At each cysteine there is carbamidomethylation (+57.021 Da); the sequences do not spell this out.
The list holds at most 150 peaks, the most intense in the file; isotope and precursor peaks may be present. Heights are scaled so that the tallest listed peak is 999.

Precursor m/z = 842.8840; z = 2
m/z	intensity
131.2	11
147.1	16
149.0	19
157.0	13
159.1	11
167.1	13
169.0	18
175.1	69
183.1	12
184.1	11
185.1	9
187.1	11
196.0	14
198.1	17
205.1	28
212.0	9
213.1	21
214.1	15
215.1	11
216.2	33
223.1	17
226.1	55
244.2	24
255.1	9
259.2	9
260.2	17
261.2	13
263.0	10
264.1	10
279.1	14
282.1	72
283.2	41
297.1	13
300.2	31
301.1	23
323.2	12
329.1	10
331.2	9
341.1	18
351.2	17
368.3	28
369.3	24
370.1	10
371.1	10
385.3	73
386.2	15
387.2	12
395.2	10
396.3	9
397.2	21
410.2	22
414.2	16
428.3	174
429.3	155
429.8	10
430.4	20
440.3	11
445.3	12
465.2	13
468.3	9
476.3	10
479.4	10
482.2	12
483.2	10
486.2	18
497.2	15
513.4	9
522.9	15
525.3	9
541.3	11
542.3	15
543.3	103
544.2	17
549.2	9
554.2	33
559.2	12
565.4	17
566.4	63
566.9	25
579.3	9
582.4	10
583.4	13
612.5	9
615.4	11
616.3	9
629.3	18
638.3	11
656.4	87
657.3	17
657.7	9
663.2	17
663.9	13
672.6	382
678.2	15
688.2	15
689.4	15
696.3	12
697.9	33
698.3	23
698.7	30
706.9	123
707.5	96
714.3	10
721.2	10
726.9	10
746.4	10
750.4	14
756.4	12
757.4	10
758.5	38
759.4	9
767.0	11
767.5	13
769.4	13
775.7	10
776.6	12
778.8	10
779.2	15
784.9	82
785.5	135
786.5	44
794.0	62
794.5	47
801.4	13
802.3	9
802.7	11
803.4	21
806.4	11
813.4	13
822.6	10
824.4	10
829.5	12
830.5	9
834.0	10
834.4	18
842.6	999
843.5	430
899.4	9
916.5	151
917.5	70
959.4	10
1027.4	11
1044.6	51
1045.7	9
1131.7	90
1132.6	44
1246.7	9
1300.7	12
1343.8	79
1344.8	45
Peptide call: SSS[Phospho]PDSKMELGTPLR 90%
Modifications: phosphorylation on S3
Molecular formula: C66H114N19O28PS
Theoretical neutral mass: 1683.7539 Da
Mass error: -0.3 ppm
Explained intensity: 33%
Cleavages seen: 10 of 14
Protein match: Serine/arginine repetitive matrix protein 2 (Srrm2, Q8BTI8)
Location: 944-958
Residues whose order the peaks leave open: S1-S3, P13-R15
Annotation:
- a2, 147.1
- b3-H3PO4, 244.2
- b4-H3PO4, 341.1
- y3-NH3, 368.3
- y3, 385.3
- y3 M+1, 386.2
- y4-H2O, 468.3
- y4, 486.2
- y5, 543.3
- y5 M+1, 544.2
- b5, 554.2
- y10^2, 566.4
- y6, 656.4
- y6 M+1, 657.3
- y12^2, 672.6
- b14-H3PO4^2 or y13-H3PO4^2, 706.9
- b7, 769.4
- y7, 785.5
- y7 M+1, 786.5
- parent-H3PO4^2, 794.0
- y8, 916.5
- y8 M+1, 917.5
- y9, 1044.6
- y9 M+1, 1045.7
- y10, 1131.7
- y10 M+1, 1132.6
- y11, 1246.7
- y12, 1343.8
- y12 M+1, 1344.8

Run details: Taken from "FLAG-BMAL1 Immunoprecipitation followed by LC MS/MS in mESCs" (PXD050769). The biological source of the sample is Mus musculus. Experimental condition: strain: embryonic stem cells; material: nuclear extract; genotype: FLAG-BMAL1 expressing; treatment: anti-FLAG immunoprecipitation; extract: anti-FLAG pull-down, on-bead tryptic digest. Protease used: trypsin. Peptides were fragmented with HCD and the spectra were recorded on LTQ Orbitrap. The fragment scans are low resolution (about ±0.5 m/z).